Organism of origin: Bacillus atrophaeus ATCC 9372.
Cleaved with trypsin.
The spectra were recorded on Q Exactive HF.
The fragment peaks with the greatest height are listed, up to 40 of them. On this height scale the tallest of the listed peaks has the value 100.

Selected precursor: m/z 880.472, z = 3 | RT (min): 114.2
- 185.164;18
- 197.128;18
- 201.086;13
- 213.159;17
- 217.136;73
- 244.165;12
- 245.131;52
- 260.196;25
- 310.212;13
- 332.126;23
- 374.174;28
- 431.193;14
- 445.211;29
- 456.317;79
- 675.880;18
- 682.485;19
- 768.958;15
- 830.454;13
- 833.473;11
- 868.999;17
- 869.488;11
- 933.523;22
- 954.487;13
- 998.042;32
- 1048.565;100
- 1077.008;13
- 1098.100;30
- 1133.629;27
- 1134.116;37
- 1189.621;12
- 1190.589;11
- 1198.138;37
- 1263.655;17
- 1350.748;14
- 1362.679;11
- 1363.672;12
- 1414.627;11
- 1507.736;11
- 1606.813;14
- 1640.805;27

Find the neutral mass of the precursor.
2638.394 Da = 3 × (m/z − 1.00728).

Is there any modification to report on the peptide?
No, none to report.

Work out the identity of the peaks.
260.20 = y2, 456.32 = y4, 682.49 = y6, 768.96 = y14(2+), 833.47 = y15(2+), 869.00 = y16(2+), 933.52 = y17(2+), 998.04 = y18(2+), 1048.57 = y19(2+), 1098.10 = y20(2+), 1133.63 = y21(2+), 1198.14 = y22(2+), 1263.66 = y23(2+), 245.13 = b2, 374.17 = b3, 445.21 = b4, 1189.62 = y22-NH3(2+), 217.14 = a2, 185.16 = internal VL-CO, 197.13 = internal PV, 201.09 = internal EA, 213.16 = internal VL, 310.21 = internal LPV, 332.13 = internal MEA, 431.19 = internal MEAV

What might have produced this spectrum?
LMEAVTEEAEASLNRTPDLLPVLK 0.99

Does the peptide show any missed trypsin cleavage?
1 missed, following R15.

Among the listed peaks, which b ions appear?
b2, b3 and b4.

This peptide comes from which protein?
Dihydroxyacetone/glyceraldehyde kinase (BATR1942_05715, A0ABM5LWF2), residues 157 to 180.

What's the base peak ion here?
m/z 1048.565 is due to y19(2+), that is, the last 19 residues (TEEAEASLNRTPDLLPVLK), charge 2+.